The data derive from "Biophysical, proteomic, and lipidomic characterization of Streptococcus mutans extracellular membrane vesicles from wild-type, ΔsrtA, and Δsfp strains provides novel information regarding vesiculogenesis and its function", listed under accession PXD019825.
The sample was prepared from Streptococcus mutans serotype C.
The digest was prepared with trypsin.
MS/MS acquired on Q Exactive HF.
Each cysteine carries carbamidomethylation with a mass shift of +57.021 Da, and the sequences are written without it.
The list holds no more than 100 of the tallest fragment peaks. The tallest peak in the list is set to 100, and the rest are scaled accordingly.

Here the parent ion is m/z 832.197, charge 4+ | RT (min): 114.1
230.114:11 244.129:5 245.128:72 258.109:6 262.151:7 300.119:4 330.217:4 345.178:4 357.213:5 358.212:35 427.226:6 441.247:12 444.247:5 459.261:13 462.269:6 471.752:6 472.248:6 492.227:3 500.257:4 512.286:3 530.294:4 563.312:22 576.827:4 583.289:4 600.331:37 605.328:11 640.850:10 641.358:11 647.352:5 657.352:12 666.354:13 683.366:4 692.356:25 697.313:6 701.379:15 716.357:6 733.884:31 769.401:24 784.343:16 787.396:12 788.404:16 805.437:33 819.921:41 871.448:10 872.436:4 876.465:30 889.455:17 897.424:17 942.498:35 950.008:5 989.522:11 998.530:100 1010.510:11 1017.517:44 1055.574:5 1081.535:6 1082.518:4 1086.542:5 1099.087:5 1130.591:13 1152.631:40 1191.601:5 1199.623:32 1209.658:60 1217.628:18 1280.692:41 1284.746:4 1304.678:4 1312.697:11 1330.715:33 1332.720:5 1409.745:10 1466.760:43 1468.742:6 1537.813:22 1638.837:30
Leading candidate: KDLSGVTSTQISLPFITAGEAGPLHLETSLSR
Certainty: confident, 99%
Other possibilities: nothing close
Modified residues: none
Theoretical neutral mass: 3324.7565 Da
Intensity explained: 86%
Backbone bonds with an ion: 27 of 31
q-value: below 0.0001
Protein's organism: Streptococcus mutans
Residues the ladder does not order: K1-D2, G5-V6, S29-L30, S31-R32
Matched peaks: [(998.530, "y19++"), (245.128, "y2-NH3"), (1209.658, "y11"), (1017.517, "b10"), (1466.760, "y14"), (819.921, "y16++"), (1280.692, "y12"), (1152.631, "y10"), (600.331, "b6"), (358.212, "y3-NH3"), (942.498, "y8"), (805.437, "y7"), (1330.715, "b13"), (1199.623, "b12-H2O"), (733.884, "y14++"), (876.465, "y17++"), (1638.837, "y16"), (692.356, "y6"), (769.401, "y15++"), (563.312, "y5"), (1537.813, "y15"), (1217.628, "b12"), (889.455, "b9"), (788.404, "b8"), (701.379, "b7"), (1130.591, "b11"), (459.261, "int(PFIT)"), (657.352, "b13-NH3++"), (989.522, "y19-H2O++"), (1312.697, "b13-H2O"), (230.114, "int(TQ)"), (605.328, "y11++"), (640.850, "y12++"), (871.448, "b9-H2O"), (1409.745, "y13"), (262.151, "y2"), (471.752, "y8++"), (427.226, "b4-NH3"), (258.109, "int(AGE)"), (462.269, "y4"), (950.008, "y18++"), (357.213, "b3"), (244.129, "b2"), (1055.574, "y9"), (444.247, "b4"), (683.366, "b7-H2O"), (1304.678, "y25-NH3++"), (530.294, "int(PFITA)"), (872.436, "b9-NH3"), (500.257, "b10-H2O++"), (576.827, "y10++"), (345.178, "int(SGVT)")]